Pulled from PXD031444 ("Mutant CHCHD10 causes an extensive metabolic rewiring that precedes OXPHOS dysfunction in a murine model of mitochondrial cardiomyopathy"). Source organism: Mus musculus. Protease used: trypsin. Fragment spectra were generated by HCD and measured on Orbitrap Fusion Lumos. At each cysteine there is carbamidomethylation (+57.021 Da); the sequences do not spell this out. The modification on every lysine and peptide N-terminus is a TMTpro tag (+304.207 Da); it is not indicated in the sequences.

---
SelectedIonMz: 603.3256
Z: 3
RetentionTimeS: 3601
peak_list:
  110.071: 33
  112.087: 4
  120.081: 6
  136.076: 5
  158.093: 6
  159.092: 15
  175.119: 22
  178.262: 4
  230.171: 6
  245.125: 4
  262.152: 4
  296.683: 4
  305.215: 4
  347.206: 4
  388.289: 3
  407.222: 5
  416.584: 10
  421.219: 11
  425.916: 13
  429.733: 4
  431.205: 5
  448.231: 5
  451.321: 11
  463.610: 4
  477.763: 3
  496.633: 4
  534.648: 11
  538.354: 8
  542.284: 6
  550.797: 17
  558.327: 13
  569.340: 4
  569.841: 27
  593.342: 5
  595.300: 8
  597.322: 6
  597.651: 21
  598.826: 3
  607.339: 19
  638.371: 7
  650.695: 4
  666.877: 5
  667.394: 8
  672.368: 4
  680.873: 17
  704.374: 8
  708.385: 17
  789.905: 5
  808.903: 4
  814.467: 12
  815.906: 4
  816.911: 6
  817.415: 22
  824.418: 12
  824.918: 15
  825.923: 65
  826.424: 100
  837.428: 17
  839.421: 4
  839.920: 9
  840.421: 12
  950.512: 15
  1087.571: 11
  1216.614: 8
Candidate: MREHLELFWSR
Confidence in the match: high
Error: +1.4 ppm
Cleavages seen: 9 of 10
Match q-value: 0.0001
Residues the ladder does not order: M1-R2
Annotated peaks:
175.119,y1
262.152,y2
448.231,y3
595.300,y4
708.385,y5
837.428,y6
950.512,y7
1087.571,y8
1216.614,y9
296.683,b2^2
429.733,b4^2
550.797,b6^2
607.339,b7^2
680.873,b8^2
158.093,y1-NH3
245.125,y2-NH3
431.205,y3-NH3
704.374,b3-NH3
421.219,b4-NH3^2
477.763,b5-NH3^2
542.284,b6-NH3^2
598.826,b7-NH3^2
597.322,precursor-H2O^3
597.651,precursor-NH3^3
110.071,Imm-H
112.087,Imm-R-NH3
120.081,Imm-F
159.092,Imm-W
305.215,tag ion